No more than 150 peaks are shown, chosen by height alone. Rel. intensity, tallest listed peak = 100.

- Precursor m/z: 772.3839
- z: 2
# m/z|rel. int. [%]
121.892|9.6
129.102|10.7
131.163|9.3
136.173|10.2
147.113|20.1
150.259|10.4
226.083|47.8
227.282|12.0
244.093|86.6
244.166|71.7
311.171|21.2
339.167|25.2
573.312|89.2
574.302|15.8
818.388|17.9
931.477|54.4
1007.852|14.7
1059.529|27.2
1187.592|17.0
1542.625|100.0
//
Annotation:
  147.113 y1 +K
  244.166 y2 +P
  573.312 y5 +PMT
  818.388 y7 +NM
  931.477 y8 +I
  1059.529 y9 +Q
  1187.592 y10 +Q
  244.093 b2 +EN
  129.102 y1-H2O
  226.083 b2-H2O
  339.167 b3-H2O
Candidates:
1. ENIQQINMPMTPK | 0.99
Elemental formula: C65H110N18O21S2
Calculated monoisotopic mass: 1542.7534 Da
Mass error: -0.1 ppm
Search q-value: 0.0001
Protein: Protein regulator of cytokinesis 1-like isoform X1 (LOC113495754, A0A7E5VQA7)

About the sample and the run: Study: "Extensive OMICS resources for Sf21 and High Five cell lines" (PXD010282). Organisms in this study: Spodoptera frugiperda and Trichoplusia ni. Conditions of this sample: strain: High Five; material: cells; extract: tryptic peptides, high pH reversed-phase prefractionated; method: MaxQuant Andromeda peak list, HCD FTMS. Proteolytic enzyme: trypsin. Where isotope peaks gave a fragment's charge, it was converted to its singly charged m/z.